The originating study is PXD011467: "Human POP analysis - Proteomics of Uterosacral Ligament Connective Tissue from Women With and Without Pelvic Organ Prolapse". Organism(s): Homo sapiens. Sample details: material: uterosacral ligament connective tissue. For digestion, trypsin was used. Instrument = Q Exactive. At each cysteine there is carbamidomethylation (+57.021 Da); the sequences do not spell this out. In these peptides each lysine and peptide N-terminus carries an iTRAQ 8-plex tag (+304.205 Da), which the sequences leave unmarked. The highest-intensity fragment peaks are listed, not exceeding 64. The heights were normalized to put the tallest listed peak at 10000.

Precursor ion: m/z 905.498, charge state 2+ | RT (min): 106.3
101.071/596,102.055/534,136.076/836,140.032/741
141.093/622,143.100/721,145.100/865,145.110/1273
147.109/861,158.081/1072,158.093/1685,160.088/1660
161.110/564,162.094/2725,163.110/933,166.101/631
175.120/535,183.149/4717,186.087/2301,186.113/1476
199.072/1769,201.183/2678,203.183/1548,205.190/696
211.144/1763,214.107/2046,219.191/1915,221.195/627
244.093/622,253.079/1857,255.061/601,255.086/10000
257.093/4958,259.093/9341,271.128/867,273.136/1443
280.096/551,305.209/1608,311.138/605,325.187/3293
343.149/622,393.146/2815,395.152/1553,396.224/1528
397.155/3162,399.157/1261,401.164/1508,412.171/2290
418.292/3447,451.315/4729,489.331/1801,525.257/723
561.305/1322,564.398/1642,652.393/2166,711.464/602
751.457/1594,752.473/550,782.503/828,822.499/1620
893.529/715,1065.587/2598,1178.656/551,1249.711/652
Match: LAYVAAGDLAPINAF (99%)
Modifications: only the fixed ones
Molecular formula: C78[13C]7H132N19[15N]O23
Protein: Ubiquitin-like modifier-activating enzyme 1 (UBA1, P22314)
Residues: 386-400
Protein's organism: Homo sapiens
Measured neutral mass: 1808.981 Da
Residues whose order the peaks leave open: G7-D8, P11-F15
Matched peaks:
101.071/596 unknown,102.055/534 unknown,136.076/836 imm. Y,140.032/741 unknown
141.093/622 unknown,143.100/721 unknown,145.100/865 unknown,145.110/1273 unknown
147.109/861 unknown,158.081/1072 unknown,158.093/1685 unknown,160.088/1660 unknown
161.110/564 unknown,162.094/2725 unknown,163.110/933 unknown,166.101/631 unknown
175.120/535 unknown,183.149/4717 unknown,186.087/2301 unknown,186.113/1476 unknown
199.072/1769 unknown,201.183/2678 unknown,203.183/1548 unknown,205.190/696 unknown
211.144/1763 unknown,214.107/2046 unknown,219.191/1915 unknown,221.195/627 unknown
244.093/622 unknown,253.079/1857 unknown,255.061/601 unknown,255.086/10000 unknown
257.093/4958 unknown,259.093/9341 unknown,271.128/867 unknown,273.136/1443 unknown
280.096/551 unknown,305.209/1608 intact tag,311.138/605 unknown,325.187/3293 unknown
343.149/622 unknown,393.146/2815 unknown,395.152/1553 unknown,396.224/1528 unknown
397.155/3162 unknown,399.157/1261 unknown,401.164/1508 unknown,412.171/2290 unknown
418.292/3447 b1,451.315/4729 unknown,489.331/1801 b2,525.257/723 unknown
561.305/1322 y5,564.398/1642 unknown,652.393/2166 b3,711.464/602 unknown
751.457/1594 b4,752.473/550 unknown,782.503/828 unknown,822.499/1620 b5
893.529/715 b6,1065.587/2598 b8,1178.656/551 b9,1249.711/652 b10